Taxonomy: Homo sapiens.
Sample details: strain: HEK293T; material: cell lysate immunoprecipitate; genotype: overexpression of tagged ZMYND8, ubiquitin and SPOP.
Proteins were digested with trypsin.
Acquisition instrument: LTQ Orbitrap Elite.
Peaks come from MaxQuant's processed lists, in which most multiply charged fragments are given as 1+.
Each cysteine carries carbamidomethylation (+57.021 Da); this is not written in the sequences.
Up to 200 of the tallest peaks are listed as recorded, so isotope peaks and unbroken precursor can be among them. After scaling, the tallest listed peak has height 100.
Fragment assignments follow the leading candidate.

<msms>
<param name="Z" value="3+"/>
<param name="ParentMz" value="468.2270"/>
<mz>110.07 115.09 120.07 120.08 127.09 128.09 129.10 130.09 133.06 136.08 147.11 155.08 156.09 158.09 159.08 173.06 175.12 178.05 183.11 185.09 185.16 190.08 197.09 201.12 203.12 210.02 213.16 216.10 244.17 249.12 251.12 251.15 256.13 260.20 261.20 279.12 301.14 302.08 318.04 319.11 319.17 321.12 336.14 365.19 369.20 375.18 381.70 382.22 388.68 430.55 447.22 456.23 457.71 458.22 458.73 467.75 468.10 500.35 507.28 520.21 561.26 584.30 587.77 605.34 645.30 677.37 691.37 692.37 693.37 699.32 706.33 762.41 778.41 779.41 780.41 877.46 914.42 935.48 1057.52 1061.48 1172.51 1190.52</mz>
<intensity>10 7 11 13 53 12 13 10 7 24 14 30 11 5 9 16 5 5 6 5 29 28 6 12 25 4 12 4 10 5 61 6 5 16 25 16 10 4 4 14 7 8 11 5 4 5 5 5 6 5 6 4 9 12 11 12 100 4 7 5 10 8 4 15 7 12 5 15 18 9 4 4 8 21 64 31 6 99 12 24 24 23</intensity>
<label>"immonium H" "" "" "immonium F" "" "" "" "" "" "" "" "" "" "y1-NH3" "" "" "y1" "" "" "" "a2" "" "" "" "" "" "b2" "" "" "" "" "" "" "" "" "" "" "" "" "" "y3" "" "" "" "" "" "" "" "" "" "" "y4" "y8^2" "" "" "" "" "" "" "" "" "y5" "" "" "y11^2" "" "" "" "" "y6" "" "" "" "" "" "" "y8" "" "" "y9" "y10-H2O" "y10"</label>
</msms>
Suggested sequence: IVEFSQDQHGSR
Match confidence: confident, 99%
Alternatives: -
Elemental formula: C59H91N19O21 | Bonds covered: 9 of 11 | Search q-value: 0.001 | Protein: Pumilio homolog 2 (PUM2, Q8TB72) | Protein's organism: Homo sapiens | Termini: one end was not made by the enzyme | Residues whose order the peaks leave open: S5-Q6, G10-S11